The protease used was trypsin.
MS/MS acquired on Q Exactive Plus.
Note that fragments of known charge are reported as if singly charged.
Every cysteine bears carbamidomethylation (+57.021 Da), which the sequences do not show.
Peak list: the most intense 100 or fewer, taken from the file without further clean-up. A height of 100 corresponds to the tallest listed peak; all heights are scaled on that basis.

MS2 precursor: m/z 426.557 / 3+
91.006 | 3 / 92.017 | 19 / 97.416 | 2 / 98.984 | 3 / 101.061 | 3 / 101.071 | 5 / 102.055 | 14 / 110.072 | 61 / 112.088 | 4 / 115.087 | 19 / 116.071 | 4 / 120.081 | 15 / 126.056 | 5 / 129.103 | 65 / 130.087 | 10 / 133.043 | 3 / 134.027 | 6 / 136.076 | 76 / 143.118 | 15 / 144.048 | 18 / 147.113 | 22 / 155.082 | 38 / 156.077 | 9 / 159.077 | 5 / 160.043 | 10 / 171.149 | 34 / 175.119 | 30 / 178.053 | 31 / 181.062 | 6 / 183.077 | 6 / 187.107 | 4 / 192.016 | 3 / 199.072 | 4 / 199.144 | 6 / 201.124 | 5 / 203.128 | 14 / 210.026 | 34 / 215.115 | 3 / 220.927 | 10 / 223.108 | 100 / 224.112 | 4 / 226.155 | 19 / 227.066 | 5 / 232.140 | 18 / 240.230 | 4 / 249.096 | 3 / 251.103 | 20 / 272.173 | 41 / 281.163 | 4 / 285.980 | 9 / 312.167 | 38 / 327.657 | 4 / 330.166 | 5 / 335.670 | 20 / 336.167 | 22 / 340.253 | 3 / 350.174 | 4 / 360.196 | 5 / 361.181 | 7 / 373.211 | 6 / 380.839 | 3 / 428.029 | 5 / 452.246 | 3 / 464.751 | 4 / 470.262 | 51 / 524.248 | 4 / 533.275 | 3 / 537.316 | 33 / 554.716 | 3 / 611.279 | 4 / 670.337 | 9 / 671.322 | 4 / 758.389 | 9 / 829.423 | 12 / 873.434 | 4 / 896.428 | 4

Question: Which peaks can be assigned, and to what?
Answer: 147.11 y1 +K, 373.21 y3 +PQ[+0.9840], 187.11 y3++, 470.26 y4 +P, 758.39 y6 +CK, 829.42 y7 +A, 464.75 y8++ +V, 251.10 b2 +SY, 350.17 b3 +V, 129.10 y1-H2O, 130.09 y1-NH3, 223.11 a2, 133.04 imm(C(cam)), 136.08 imm(Y), 224.11 a2 isotope

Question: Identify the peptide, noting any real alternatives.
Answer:
  SYVVACKPPQ[+0.9840]K - 0.98

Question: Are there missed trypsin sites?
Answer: No site was missed.